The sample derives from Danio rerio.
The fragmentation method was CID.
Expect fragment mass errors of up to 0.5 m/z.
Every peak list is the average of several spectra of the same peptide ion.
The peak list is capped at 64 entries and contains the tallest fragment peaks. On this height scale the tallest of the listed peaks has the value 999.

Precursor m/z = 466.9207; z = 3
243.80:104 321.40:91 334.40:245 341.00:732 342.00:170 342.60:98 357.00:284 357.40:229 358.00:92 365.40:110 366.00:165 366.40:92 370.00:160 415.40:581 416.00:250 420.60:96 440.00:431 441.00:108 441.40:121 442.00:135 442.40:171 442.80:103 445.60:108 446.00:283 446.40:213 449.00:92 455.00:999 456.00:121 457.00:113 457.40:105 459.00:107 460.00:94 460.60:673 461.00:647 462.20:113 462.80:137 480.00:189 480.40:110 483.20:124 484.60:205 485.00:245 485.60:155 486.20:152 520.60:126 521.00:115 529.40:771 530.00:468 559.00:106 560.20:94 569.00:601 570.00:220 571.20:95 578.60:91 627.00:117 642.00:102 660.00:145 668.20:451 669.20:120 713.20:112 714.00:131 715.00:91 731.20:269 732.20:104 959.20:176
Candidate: NETLTTAVEVPPK
Conf.: very strong
Other contenders: nothing close
Molecular formula: C61H103N15O22 | Calculated monoisotopic mass: 1397.7402 Da | Matched intensity: 46% | Bond coverage: 6 of 12 | Order not shown by the fragments: N1-T5, P11-K13
Fragment annotation:
mz,ion
341.00,y3
440.00,y4
569.00,y5
668.20,y6
334.40,y6++
370.00,y7++
420.60,y8++
559.00,b5
660.00,b6
731.20,b7
366.00,b7++
415.40,b8++
959.20,b9
480.00,b9++
529.40,b10++
243.80,b2 or y2
578.60,y11++ or b11++
461.00,prec-H2O+++
441.00,y4 M+1
570.00,y5 M+1
669.20,y6 M+1
732.20,b7 M+1